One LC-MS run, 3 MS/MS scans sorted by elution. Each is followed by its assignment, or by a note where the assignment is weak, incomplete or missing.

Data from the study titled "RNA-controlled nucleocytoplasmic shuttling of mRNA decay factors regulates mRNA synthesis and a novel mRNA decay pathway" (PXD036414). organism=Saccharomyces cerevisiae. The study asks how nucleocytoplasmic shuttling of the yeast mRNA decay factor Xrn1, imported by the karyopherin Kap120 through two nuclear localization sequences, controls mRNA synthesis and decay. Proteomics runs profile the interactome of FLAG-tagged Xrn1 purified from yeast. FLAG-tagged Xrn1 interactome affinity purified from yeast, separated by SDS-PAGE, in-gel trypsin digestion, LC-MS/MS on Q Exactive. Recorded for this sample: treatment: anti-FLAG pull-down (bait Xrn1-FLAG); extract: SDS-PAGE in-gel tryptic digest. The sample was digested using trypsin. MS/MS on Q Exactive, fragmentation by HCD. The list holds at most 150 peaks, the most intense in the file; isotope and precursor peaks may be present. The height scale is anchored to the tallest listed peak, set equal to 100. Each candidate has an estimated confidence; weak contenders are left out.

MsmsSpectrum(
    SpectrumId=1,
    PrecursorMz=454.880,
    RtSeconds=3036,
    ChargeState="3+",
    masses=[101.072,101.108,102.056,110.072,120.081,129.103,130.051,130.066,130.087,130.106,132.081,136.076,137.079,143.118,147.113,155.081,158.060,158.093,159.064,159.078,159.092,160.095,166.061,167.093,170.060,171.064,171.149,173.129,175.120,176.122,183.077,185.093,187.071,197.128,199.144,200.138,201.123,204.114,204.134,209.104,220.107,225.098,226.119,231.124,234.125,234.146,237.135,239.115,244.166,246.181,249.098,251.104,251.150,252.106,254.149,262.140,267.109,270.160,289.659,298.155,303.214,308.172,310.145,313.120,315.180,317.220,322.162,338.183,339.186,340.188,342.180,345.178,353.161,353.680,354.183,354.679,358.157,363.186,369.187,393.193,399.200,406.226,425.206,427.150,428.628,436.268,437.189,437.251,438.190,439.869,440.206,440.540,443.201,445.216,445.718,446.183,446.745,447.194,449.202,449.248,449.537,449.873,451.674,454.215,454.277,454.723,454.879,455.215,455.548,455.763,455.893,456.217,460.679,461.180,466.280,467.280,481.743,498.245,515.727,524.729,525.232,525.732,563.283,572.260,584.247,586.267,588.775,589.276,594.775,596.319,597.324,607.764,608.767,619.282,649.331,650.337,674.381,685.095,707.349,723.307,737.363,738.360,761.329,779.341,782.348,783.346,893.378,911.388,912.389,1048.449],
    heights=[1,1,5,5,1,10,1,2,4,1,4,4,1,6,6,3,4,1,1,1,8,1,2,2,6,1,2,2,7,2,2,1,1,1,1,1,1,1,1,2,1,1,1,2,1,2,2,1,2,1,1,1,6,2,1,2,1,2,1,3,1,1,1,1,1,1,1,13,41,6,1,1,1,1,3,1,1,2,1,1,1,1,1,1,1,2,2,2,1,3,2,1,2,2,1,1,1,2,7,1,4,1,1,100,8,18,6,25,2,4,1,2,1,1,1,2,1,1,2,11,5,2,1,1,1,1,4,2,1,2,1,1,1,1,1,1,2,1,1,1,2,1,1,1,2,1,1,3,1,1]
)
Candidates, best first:
1. WKHEYYH(+57.02)DK 0.60
Peak annotations:
101.11: K immonium
102.06: E immonium
110.07: H immonium
129.10: y1-18
130.09: y1-17
136.08: Y immonium
137.08: Y immonium isotope
147.11: y1
158.09: b2^2
159.09: W immonium
160.10: W immonium isotope
262.14: y2
298.16: b2-17
310.15: y4^2
315.18: b2
447.19: y6-18^2
449.20: prec-17^3
449.54: prec-17^3 isotope
449.87: prec-17^3 2nd isotope
454.88: prec^3
515.73: y7-18^2
524.73: y7^2
525.23: y7^2 isotope
525.73: y7^2 2nd isotope
588.78: y8^2
589.28: y8^2 isotope
619.28: y4
782.35: y5
783.35: y5 isotope
893.38: y6-18
911.39: y6
912.39: y6 isotope
1048.45: y7

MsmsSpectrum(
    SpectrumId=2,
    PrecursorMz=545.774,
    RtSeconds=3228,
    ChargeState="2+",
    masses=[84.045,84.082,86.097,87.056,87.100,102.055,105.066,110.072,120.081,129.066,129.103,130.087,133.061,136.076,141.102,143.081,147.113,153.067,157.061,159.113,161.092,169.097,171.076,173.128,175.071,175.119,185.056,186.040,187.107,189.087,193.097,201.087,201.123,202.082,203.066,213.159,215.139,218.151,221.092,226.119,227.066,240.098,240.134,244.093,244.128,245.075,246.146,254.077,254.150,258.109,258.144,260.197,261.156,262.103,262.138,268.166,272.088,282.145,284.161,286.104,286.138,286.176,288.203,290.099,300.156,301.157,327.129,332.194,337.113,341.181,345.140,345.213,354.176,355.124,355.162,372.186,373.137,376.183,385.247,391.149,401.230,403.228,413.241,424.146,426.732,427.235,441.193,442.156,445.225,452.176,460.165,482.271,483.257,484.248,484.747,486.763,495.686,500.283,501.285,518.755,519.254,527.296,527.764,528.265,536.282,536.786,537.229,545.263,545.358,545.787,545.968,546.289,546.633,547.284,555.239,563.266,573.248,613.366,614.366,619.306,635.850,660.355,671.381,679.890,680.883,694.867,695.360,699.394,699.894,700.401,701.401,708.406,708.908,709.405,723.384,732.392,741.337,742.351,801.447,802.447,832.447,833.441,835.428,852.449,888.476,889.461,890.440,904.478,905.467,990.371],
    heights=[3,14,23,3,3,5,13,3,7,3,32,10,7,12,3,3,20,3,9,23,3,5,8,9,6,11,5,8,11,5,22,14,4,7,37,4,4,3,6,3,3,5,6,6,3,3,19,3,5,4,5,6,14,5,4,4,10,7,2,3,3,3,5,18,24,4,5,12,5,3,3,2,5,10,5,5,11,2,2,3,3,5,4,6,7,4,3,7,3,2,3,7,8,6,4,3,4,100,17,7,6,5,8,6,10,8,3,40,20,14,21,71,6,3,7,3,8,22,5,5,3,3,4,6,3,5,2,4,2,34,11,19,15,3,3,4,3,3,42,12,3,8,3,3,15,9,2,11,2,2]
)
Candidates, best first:
1. SN(+0.98)STSLPAANK 0.90
Modified residues: deamidation on N2; Theoretical neutral mass: 1089.5302 Da; From protein: Enhancer of mRNA-decapping protein 3 (EDC3, P39998)
Peak annotations:
84.08: K-17 immonium
86.10: L/I immonium
87.06: N immonium
87.10: L/I immonium isotope
129.10: y1-18
130.09: y1-17
141.10: int. PA-28
143.08: int. AA
147.11: y1
161.09: int. ST-28
169.10: int. PA
171.08: int. ST-18
173.13: int. SL-28
175.07: a2
185.06: b2-18
186.04: b2-17
189.09: int. ST
201.12: int. SL
203.07: b2
240.13: int. PAA
244.13: y2-17
261.16: y2
262.10: a3
272.09: b3-18
290.10: b3
332.19: y3
354.18: int. PAAN
373.14: b4-18
391.15: b4
401.23: y8^2
403.23: y4
460.17: b5-18
483.26: y5-17
500.28: y5
501.29: y5 isotope
573.25: b6-18
613.37: y6
614.37: y6 isotope
700.40: y7
701.40: y7 isotope
741.34: b8-18
801.45: y8
802.45: y8 isotope
888.48: y9

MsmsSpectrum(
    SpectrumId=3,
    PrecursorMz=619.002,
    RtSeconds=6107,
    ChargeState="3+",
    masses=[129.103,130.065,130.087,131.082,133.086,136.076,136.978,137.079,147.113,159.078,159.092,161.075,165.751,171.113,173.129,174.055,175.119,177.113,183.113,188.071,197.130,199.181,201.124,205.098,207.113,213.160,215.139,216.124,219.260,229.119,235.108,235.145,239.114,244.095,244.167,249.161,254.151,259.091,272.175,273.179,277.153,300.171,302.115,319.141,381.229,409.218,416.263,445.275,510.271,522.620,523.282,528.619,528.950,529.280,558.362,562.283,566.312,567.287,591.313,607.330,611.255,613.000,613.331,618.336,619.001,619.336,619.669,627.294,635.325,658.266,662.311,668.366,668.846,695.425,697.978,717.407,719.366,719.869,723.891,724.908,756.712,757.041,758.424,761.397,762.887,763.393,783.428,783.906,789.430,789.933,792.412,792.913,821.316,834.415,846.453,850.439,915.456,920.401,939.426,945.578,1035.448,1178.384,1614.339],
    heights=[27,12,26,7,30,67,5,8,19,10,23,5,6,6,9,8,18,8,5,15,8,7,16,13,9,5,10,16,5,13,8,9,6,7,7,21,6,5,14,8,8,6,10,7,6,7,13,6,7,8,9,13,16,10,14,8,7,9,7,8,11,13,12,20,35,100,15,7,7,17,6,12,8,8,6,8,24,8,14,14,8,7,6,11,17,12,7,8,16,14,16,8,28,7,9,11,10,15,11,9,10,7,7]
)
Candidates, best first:
1. ASLHTFLTW(+31.99)AHLNLAK 0.85
Modified residues: dioxidation on W9; Theoretical neutral mass: 1853.9788 Da; From protein: RNA polymerase-associated protein CTR9 (CTR9, P89105)
Peak annotations:
129.10: y1-18
130.09: y1-17
131.08: a2
147.11: y1
159.08: b2
159.09: W immonium
201.12: y2-17
244.17: a3
254.15: b3-18
409.22: b4
445.28: y4
510.27: b5
528.62: y13^3
528.95: y13^3 isotope
529.28: y13^3 2nd isotope
558.36: y5
566.31: y14^3
591.31: y10-17^2
613.00: prec-18^3
613.33: prec-18^3 isotope
619.00: prec^3
695.43: y6
723.89: y12^2
762.89: b13^2
763.39: b13^2 isotope
783.43: y13-18^2
783.91: y13-17^2
792.41: y13^2
792.91: y13^2 isotope